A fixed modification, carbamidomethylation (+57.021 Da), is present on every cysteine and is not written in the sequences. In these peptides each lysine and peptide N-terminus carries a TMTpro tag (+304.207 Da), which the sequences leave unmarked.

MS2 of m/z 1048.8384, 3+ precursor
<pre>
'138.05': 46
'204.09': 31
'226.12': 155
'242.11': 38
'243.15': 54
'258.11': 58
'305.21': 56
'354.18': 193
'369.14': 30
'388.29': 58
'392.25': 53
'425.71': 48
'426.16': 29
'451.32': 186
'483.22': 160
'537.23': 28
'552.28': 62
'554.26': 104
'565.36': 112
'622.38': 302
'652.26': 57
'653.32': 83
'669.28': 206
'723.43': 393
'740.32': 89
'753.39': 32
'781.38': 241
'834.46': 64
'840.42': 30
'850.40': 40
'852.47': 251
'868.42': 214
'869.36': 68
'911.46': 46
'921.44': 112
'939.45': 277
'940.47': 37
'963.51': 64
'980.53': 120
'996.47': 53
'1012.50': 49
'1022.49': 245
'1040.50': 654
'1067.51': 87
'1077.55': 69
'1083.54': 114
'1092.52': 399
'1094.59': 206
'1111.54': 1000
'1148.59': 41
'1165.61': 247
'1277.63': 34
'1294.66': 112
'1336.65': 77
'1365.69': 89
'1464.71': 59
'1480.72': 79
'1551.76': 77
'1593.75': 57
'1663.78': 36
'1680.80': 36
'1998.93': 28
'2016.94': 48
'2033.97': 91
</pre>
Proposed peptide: SCTQSATAPQQEADAEANQETGNK [99%]
Modifications: only the fixed ones; Mass error: +0.4 ppm; Explained intensity: 86%; Bond coverage: 22 of 23; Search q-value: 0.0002; Protein: Zinc finger, MYND-type containing 8 (Zmynd8, A0A8I5XZV4); Residues: 1102-1125; Observed mass: 3143.493 Da; Order not fixed by the main ion series: P9-Q10
Explained peaks: 1111.54 -> b8, 1040.50 -> b7, 723.43 -> y4, 622.38 -> y3, 939.45 -> b6, 852.47 -> y5, 1165.61 -> y8, 1022.49 -> b7-H2O, 781.38 -> b4, 868.42 -> b5, 669.28 -> internal-PQQEAD, 1094.59 -> y7, 354.18 -> internal-PQQ, 451.32 -> y1, 483.22 -> internal-PQQE, 226.12 -> internal-PQ, 980.53 -> y6, 1083.54 -> a8, 921.44 -> b6-H2O, 565.36 -> y2, 1294.66 -> y9, 554.26 -> internal-PQQEA, 2033.97 -> y16, 1365.69 -> y10, 653.32 -> b3, 1480.72 -> y11, 1336.65 -> b10, 1551.76 -> y12, 1077.55 -> y7-NH3, 834.46 -> y5-H2O, 963.51 -> y6-NH3, 552.28 -> b2, 1464.71 -> b11, 258.11 -> internal-QE, 1593.75 -> b12, 305.21 -> intact tag, 392.25 -> b1, 1012.50 -> a7, 2016.94 -> y16-NH3, 911.46 -> a6, 1148.59 -> y8-NH3, 850.40 -> b5-H2O, 1663.78 -> y13-NH3, 1680.80 -> y13, 1277.63 -> y9-NH3, 753.39 -> a4, 840.42 -> a5

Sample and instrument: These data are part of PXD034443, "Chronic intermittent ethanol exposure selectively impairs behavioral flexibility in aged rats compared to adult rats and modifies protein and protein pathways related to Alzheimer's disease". The sample material stems from Rattus norvegicus. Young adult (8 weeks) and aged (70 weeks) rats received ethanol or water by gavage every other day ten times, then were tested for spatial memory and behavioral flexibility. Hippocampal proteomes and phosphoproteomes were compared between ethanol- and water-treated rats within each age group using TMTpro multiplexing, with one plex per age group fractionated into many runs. Conditions of this sample: material: hippocampus; time: young adult (8 weeks old at start); tmt mix: ethanol gavage and water gavage rats; fraction: 10. Enzyme used for proteolysis: trypsin. Instrument: Q Exactive HF.